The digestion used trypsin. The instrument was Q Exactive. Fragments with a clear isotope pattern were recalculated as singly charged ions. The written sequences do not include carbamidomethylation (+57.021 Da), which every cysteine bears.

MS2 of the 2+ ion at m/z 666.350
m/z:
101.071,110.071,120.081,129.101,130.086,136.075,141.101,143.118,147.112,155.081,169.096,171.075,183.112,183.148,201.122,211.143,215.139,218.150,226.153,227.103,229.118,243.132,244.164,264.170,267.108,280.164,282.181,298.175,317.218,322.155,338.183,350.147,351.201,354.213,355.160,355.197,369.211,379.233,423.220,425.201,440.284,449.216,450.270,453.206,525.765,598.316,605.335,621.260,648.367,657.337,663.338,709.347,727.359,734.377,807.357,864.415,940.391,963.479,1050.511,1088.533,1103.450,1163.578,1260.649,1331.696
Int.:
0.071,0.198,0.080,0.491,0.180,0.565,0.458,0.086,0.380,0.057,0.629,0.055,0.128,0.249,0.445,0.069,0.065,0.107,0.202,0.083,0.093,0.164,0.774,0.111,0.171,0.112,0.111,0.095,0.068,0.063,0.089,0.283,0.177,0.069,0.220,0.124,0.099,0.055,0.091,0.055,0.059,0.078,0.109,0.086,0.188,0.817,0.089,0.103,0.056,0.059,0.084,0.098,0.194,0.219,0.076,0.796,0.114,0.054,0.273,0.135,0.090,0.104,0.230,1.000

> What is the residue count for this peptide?
12 residues long.

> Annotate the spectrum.
- 101.07: immonium Q
- 110.07: immonium H
- 129.10: y1-H2O
- 130.09: y1-NH3
- 141.10: a2
- 147.11: y1
- 169.10: b2
- 183.11: internal IS-H2O
- 183.15: internal PI-CO
- 201.12: internal IS
- 211.14: internal PI
- 226.15: y2-H2O
- 227.10: internal EP
- 244.16: y2
- 264.17: b3-H2O
- 267.11: internal HE
- 280.16: internal PIS-H2O
- 282.18: b3
- 298.18: internal PIS
- 351.20: b4-H2O
- 354.21: y3-H2O
- 355.16: internal PEQ
- 355.20: y3-NH3
- 369.21: b4
- 450.27: b5-H2O
- 453.21: internal SVHE
- 525.77: y9++
- 598.32: y5
- 605.34: b6
- 657.34: p-H2O++
- 663.34: internal PISVHE
- 709.35: y6-H2O
- 727.36: y6
- 734.38: b7
- 864.42: y7
- 963.48: y8
- 1050.51: y9
- 1088.53: b10
- 1260.65: y11
- 1331.70: p

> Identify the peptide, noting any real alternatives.
APISVHEPEQPK
Estimated confidence: 0.99